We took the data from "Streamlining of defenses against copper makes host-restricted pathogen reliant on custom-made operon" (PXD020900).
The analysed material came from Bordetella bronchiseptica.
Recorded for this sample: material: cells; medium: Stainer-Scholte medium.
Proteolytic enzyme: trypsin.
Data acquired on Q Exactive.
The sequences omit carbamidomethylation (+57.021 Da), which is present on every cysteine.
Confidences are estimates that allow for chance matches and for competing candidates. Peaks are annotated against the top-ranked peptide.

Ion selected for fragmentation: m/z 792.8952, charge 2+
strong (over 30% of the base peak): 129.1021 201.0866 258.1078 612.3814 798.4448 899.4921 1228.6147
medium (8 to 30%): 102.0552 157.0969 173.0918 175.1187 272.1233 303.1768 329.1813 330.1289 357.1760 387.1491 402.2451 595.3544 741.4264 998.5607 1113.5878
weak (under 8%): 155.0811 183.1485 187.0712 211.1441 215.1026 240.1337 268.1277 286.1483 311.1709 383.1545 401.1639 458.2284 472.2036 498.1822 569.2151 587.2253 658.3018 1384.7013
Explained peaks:
- 175.1187: y1
- 303.1768: y2
- 402.2451: y3
- 612.3814: y5
- 741.4264: y6
- 798.4448: y7
- 899.4921: y8
- 998.5607: y9
- 1113.5878: y10
- 1228.6147: y11
- 1384.7013: y13
- 201.0866: b2
- 258.1078: b3
- 357.1760: b4
- 472.2036: b5
- 587.2253: b6
- 286.1483: y2-NH3
- 595.3544: y5-NH3
- 569.2151: b6-H2O
- 173.0918: a2
- 329.1813: a4
- 129.1021: internal-GV-CO
- 157.0969: internal-GV
- 183.1485: internal-PL-CO
- 187.0712: internal-EG
- 211.1441: internal-PL
- 215.1026: internal-VD
- 272.1233: internal-GVD
- 330.1289: internal-VDD
- 387.1491: internal-GVDD
- 401.1639: internal-EGVD
- 102.0552: Imm-E
Leading candidate: AEGVDDVTGEPLVQR (99%)
Modified residues: none | Molecular formula: C66H109N19O26 | Bond coverage: 12 of 14 | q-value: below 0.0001 | Measured neutral mass: 1583.776 Da | Residues whose order the peaks leave open: A1-E2, P11-L12